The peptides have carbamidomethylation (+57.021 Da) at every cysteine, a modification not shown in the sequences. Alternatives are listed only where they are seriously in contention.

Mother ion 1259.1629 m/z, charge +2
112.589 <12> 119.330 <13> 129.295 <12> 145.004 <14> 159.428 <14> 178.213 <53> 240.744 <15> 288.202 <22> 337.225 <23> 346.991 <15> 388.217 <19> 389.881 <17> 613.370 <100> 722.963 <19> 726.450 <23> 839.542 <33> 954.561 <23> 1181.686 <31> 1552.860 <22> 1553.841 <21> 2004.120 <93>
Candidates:
1) ETDPAPGPLSGQSVNIDLLPVELR 0.90
Formula: C110H181N29O38
Calculated mass: 2516.3122 Da
Matched intensity: 58%
Bonds covered: 8 of 23
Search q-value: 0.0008
Measured neutral mass: 2516.311 Da
Stretches of unproven order: E1-A5, P6-S10, G11-V14, N15-I16, P20-E22, L23-R24
Peak annotations: 288.202 y2; 613.370 y5; 726.450 y6; 839.542 y7; 954.561 y8; 1181.686 y10; 1552.860 y14; 2004.120 y19

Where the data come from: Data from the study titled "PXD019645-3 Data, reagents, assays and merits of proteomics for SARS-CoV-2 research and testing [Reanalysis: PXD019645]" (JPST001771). Sample conditions: material: cells. The proteins underwent trypsin digestion. Data were collected on Orbitrap Fusion Lumos.